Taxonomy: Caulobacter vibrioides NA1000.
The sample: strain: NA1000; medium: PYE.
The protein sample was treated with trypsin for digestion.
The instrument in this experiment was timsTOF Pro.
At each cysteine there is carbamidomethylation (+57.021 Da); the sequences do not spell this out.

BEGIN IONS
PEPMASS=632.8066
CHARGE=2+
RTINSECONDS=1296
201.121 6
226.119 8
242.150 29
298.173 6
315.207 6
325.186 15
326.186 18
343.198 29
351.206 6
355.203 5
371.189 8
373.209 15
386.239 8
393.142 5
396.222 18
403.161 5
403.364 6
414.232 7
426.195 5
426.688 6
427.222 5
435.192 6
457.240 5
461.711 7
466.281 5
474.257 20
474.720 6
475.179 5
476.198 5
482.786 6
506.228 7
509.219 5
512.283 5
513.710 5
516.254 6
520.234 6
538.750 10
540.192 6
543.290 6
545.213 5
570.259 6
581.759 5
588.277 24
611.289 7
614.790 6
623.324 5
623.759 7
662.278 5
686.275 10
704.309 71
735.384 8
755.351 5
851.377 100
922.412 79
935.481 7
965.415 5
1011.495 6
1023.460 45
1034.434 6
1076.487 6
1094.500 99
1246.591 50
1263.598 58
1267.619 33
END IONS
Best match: AVATAFN[Deamidated]DTPEK (0.95)
Mods: deamidation on N7 | Chemical formula: C55H85N13O21 | Precursor error: +0.3 ppm | Explained intensity: 61% | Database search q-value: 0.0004 | From protein: 3-oxoacyl-[acyl-carrier-protein] synthase 2 (CCNA_01750, A0A0H3CA77) | Protein positions: 221-232
Fragment annotation:
373.209: y3+
474.257: y4+
704.309: y6+
851.377: y7+
426.195: y7++
922.412: y8+
461.711: y8++
1023.460: y9+
1094.500: y10+
242.150: b3+
343.198: b4+
414.232: b5+
355.203: y3-H2O+
1076.487: y10-H2O+
538.750: y10-H2O++
588.277: y11-H2O++
325.186: b4-H2O+
396.222: b5-H2O+
543.290: b6-H2O+
386.239: a5+